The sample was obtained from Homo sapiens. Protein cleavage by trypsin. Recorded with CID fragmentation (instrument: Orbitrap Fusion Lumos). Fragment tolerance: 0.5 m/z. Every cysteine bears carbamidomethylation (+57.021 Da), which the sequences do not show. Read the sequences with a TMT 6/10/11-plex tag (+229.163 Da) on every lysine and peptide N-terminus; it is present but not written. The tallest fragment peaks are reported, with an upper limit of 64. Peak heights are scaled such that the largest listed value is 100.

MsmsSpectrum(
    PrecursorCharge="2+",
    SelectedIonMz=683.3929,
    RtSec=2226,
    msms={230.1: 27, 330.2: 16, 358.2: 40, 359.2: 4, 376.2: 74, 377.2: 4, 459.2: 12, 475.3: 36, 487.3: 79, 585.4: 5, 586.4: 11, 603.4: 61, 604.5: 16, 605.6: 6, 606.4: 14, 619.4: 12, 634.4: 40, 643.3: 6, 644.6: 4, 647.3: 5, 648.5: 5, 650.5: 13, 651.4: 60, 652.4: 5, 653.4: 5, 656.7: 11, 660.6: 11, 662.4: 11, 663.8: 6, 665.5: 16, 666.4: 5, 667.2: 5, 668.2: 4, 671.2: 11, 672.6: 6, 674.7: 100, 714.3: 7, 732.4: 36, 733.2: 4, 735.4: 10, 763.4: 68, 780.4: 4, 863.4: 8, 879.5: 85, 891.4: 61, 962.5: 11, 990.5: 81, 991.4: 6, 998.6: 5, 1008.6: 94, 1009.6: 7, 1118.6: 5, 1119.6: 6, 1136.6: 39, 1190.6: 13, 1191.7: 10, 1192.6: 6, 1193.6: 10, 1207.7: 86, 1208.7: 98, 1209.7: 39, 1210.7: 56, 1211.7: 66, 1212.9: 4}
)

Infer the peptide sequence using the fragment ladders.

Precursor m/z 683.3929 at 2+ works out to 1364.771 Da neutral mass.

From a start of water plus a proton (19.018), the y ions read from the C-terminal end:
y1 376.2: +357.2 = K(+229.16)
y2 475.3: +99.1 = V
y3 603.4: +128.1 = Q
y4 732.4: +129.0 = E
y5 879.5: +147.1 = F
y6 1008.6: +129.1 = E
Gap from the last y ion to MH+: 357.2 = Q with the terminal +229.16

Stepping through the b ions from the N-terminus, beginning from a proton (1.007):
b1 358.2: +357.2 = Q with the terminal +229.16
b2 487.3: +129.1 = E
b3 634.4: +147.1 = F
b4 763.4: +129.0 = E
b5 891.4: +128.0 = Q
b6 990.5: +99.1 = V
From the last b ion up to MH+ less water: 357.3 = K(+229.16)

Peptide match QEFEQVK; calc. mass 1364.771 Da.

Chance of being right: 0.99
Marked peaks:
330.2  a1
358.2  b1
376.2  y1
377.2  y1 isotope
459.2  a2
475.3  y2
487.3  b2
585.4  y3-H2O
586.4  y3-NH3
603.4  y3
604.5  y3 isotope
606.4  a3
634.4  b3
674.7  precursor-H2O^2+
714.3  y4-H2O
732.4  y4
733.2  y4 isotope
735.4  a4
763.4  b4
863.4  a5
879.5  y5
891.4  b5
962.5  a6
990.5  b6
1008.6  y6
1009.6  y6 isotope